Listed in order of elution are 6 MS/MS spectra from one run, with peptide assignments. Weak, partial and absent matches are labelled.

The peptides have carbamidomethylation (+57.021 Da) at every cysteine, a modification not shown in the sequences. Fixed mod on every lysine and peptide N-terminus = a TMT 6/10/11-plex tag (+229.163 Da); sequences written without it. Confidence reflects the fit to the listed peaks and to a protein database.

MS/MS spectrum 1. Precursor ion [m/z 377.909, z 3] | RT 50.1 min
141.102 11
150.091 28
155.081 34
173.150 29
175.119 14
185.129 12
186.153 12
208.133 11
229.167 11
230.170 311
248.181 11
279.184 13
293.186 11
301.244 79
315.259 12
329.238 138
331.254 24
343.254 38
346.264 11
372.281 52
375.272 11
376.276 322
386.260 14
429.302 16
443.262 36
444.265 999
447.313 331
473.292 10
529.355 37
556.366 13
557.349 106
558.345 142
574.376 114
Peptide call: DVLGAAK
P(correct): 0.50
Competing matches: none in contention
Marked peaks: 444.27 -> b2 | 447.31 -> y2 | 376.28 -> y1 | 230.17 -> intact tag | 558.35 -> y4-NH3 | 557.35 -> b3 | 529.36 -> a3 | 429.30 -> y2-H2O

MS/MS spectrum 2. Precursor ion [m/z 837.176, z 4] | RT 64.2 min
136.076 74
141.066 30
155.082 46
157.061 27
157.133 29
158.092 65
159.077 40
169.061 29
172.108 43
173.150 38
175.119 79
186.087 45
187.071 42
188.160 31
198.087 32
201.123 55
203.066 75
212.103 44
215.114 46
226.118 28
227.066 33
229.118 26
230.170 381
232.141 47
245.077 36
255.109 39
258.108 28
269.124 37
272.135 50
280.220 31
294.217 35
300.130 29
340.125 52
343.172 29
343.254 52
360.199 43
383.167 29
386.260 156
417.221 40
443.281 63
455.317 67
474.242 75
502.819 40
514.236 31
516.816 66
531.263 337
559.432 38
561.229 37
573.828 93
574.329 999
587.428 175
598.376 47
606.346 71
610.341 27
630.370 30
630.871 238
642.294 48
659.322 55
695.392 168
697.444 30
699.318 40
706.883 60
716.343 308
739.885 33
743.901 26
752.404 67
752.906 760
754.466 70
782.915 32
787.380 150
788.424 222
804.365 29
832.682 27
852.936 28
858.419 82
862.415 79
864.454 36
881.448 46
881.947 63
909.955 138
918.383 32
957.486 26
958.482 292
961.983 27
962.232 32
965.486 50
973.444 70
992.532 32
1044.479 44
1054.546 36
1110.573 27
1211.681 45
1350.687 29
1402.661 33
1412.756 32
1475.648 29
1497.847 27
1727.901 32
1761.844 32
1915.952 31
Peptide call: not identified

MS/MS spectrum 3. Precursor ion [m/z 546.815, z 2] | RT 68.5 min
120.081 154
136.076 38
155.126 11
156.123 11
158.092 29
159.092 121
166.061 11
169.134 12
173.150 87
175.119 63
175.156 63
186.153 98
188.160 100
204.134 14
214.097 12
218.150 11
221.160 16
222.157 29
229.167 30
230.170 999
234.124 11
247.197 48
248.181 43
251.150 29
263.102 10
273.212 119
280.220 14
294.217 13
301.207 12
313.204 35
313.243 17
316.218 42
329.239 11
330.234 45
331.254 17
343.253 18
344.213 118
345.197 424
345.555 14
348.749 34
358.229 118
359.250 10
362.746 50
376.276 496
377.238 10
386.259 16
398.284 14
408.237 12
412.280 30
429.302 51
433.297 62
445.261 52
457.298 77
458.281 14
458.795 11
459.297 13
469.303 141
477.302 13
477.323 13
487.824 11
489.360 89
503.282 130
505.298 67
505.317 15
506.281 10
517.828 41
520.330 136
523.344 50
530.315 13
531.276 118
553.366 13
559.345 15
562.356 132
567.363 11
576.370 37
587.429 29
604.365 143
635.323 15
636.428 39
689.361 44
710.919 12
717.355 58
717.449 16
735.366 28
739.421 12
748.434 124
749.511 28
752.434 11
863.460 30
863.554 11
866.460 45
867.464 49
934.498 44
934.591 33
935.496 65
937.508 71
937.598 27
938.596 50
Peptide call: no reliable match

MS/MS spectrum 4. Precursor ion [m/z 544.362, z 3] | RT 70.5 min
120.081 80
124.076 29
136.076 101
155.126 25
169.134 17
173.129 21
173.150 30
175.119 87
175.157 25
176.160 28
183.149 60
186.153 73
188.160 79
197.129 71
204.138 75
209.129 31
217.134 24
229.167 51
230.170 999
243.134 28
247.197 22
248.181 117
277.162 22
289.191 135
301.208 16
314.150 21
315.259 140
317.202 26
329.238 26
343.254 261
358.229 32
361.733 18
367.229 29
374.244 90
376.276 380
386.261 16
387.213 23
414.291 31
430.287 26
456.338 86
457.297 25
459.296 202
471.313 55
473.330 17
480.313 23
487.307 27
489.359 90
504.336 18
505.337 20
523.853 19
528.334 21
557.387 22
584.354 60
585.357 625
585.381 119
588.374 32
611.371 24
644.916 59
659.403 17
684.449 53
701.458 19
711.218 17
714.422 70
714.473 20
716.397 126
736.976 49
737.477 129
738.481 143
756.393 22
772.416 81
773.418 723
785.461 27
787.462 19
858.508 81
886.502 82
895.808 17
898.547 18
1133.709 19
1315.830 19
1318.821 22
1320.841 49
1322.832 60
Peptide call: LLEEALKK
P(correct): 0.55
Competing matches: ILEVVKDK 0.35
Marked peaks under the best match: 230.17 -> intact tag | 376.28 -> y1 | 343.25 -> b1 | 315.26 -> a1 | 585.38 -> b3 | 456.34 -> b2 | 714.42 -> b4 | 644.92 -> y7 2+ | 588.37 -> y6 2+ | 785.46 -> b5 | 557.39 -> a3 | 523.85 -> y5 2+ | 898.55 -> b6

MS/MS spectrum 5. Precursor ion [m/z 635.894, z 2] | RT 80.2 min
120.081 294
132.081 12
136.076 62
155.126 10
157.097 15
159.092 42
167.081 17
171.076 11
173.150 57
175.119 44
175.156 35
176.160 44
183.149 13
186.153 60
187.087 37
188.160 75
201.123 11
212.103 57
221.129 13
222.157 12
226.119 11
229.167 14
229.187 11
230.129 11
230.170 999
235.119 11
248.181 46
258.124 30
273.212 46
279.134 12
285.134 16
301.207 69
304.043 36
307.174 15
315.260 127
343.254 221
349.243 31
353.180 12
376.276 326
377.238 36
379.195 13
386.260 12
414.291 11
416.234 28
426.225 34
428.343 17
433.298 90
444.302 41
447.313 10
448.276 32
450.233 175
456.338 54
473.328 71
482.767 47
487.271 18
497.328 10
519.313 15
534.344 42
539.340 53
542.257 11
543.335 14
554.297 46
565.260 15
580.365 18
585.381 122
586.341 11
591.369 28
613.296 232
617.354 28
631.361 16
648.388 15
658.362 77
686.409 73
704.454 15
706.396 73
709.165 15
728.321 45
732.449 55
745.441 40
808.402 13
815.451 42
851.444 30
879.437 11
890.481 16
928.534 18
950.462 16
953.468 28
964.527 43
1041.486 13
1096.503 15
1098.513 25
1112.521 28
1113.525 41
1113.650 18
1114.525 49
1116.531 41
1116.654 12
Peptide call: ILEQRLNR
P(correct): 0.25
Competing matches: none in contention
Marked peaks: 230.17 -> intact tag | 343.25 -> b1 | 315.26 -> a1 | 585.38 -> b3 | 686.41 -> y5 | 456.34 -> b2 | 175.12 -> y1 | 815.45 -> y6 | 928.53 -> y7 | 428.34 -> a2

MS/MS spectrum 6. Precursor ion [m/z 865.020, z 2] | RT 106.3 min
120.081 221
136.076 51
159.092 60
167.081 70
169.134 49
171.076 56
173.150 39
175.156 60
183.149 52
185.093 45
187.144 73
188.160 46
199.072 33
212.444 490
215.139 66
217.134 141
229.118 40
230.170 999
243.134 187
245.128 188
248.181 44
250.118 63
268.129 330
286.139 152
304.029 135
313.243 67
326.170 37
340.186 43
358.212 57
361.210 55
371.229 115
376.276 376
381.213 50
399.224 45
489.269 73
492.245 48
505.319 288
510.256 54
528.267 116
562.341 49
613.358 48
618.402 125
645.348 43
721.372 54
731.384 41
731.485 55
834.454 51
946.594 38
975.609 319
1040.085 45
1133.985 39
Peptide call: no peptide assigned

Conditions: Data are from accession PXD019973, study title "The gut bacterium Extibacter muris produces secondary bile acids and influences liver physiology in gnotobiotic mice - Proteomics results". Sample from Mus musculus. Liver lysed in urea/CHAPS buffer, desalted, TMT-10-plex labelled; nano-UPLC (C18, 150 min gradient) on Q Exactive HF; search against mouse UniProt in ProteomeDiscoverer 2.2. Conditions of this sample: material: liver. The digesting enzyme was trypsin. The measurements were made on Q Exactive HF.